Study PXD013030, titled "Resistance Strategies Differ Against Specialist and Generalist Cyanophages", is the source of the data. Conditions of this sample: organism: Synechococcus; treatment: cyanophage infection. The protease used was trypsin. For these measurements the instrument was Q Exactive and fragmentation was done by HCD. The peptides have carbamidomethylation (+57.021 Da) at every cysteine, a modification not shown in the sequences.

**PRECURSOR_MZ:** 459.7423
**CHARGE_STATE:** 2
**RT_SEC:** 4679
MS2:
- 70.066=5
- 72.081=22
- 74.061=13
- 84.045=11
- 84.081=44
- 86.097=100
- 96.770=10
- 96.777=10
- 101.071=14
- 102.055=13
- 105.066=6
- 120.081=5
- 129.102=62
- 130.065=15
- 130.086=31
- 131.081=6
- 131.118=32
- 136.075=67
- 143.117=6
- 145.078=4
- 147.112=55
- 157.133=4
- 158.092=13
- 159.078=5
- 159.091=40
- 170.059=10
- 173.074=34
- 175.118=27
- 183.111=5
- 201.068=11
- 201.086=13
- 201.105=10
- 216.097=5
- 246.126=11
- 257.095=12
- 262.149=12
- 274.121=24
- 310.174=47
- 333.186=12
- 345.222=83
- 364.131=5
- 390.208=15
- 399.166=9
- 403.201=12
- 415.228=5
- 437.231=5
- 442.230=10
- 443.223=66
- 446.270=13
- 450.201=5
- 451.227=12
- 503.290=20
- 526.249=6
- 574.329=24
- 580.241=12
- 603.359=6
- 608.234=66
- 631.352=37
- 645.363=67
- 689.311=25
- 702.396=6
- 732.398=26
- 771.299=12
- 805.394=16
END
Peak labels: 175.12 y1; 262.15 y2; 333.19 y3; 446.27 y4; 574.33 y5; 645.36 y6; 805.39 y7; 403.20 y7^2; 274.12 b2; 158.09 y1-NH3; 246.13 a2; 451.23 parent-NH3^2; 84.05 immonium Q-NH3; 86.10 immonium L/I; 101.07 immonium Q
Suggested sequence: LCAQLASR
Conf.: 99%
Modified residues: only the fixed ones
Chemical formula: C37H67N13O12S
Monoisotopic mass: 917.4753 Da
Error: -5.7 ppm
Matched intensity: 26%
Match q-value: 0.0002
Measured neutral mass: 917.470 Da
Stretches of unproven order: none